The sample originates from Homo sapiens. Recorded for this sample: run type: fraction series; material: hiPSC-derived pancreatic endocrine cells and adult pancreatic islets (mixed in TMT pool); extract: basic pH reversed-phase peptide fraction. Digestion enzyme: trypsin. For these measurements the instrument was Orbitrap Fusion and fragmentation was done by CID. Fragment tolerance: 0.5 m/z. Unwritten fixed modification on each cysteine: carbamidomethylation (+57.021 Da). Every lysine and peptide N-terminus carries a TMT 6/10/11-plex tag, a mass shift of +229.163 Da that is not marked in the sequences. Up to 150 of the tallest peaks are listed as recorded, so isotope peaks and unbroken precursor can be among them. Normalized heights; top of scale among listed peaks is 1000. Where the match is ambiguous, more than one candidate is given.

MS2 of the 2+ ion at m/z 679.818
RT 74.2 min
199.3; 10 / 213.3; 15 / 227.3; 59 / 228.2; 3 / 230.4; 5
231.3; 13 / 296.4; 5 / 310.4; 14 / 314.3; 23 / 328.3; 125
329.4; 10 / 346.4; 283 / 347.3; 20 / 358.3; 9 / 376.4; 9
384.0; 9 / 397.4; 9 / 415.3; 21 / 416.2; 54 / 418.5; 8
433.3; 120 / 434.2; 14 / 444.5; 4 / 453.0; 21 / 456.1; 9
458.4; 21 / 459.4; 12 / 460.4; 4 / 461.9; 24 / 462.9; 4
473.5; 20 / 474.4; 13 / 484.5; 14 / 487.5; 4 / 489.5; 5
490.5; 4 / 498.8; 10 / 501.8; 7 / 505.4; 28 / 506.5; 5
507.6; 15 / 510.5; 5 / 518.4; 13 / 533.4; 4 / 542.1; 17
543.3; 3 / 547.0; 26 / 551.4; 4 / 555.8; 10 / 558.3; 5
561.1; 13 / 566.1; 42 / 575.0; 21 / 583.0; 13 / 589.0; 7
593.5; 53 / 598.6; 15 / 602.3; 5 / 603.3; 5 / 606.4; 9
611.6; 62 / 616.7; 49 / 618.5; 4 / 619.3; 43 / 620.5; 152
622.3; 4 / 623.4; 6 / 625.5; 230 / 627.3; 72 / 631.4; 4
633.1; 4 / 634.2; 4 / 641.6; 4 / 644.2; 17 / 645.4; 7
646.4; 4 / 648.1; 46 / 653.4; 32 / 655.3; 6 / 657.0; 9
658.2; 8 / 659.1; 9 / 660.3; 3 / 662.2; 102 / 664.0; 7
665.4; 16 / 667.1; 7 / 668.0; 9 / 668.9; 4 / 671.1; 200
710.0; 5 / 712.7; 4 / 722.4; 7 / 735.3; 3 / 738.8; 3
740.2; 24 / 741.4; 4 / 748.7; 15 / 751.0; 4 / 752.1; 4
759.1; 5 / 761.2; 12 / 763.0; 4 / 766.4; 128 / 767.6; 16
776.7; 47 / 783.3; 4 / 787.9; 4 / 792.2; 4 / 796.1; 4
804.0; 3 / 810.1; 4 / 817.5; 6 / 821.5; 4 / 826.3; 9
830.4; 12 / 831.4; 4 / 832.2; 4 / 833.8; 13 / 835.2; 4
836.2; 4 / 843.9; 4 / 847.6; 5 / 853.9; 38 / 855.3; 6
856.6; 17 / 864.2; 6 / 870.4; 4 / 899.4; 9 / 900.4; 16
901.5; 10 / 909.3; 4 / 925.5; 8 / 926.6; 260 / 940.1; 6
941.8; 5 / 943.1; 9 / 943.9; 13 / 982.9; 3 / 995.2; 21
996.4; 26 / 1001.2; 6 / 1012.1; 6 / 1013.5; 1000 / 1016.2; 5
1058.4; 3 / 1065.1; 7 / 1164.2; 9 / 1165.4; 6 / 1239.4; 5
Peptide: QFNFCSPET
Conf.: 98%
PTMs: only the fixed ones
Chemical formula: C57[13C]4H88N13[15N]O19S
Backbone bonds with an ion: 5 of 8
Protein's organism: Homo sapiens
Fragment assignments:
m/z 346.4: y3
m/z 433.3: y4
m/z 593.5: y5
m/z 740.2: y6
m/z 505.4: b2
m/z 619.3: b3
m/z 766.4: b4
m/z 926.6: b5
m/z 1013.5: b6
m/z 328.3: y3-H2O
m/z 415.3: y4-H2O
m/z 671.1: prec-H2O²⁺
m/z 434.2: y4+i
m/z 506.5: b2+i
m/z 741.4: y6+i